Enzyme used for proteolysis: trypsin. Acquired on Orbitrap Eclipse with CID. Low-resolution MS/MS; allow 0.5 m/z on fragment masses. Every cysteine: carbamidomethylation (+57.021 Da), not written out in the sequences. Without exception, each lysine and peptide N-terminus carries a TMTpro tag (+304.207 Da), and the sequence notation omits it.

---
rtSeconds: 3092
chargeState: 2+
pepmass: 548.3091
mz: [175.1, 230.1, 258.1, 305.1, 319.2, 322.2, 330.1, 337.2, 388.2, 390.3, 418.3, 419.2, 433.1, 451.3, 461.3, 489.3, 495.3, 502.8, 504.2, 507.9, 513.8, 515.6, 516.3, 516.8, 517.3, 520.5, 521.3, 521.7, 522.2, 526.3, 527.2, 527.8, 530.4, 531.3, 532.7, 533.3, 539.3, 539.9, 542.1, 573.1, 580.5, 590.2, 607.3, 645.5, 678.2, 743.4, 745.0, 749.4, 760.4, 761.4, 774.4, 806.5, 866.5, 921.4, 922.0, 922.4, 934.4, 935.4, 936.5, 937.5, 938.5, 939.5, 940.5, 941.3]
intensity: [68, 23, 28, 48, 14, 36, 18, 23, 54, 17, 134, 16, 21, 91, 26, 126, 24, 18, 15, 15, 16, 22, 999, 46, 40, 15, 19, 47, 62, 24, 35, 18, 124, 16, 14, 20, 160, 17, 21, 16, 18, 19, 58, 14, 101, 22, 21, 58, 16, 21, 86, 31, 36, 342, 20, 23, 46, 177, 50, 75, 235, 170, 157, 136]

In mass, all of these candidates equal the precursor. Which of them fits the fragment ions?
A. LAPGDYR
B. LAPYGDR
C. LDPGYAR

Candidate B, LAPYGDR. For the b and y ions, the match counts are 6 for A, 8 for B and 5 for C.

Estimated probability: 95%
Assignments:
| m/z | ion |
|---|---|
| 921.4 | b_6 |
| 539.3 | precursor-H2O^2+ |
| 418.3 | b_1 |
| 489.3 | b_2 |
| 678.2 | y_6 |
| 175.1 | y_1 |
| 749.4 | b_4 |
| 607.3 | y_5 |
| 806.5 | b_5 |
| 461.3 | a_2 |
| 419.2 | b_1 isotope |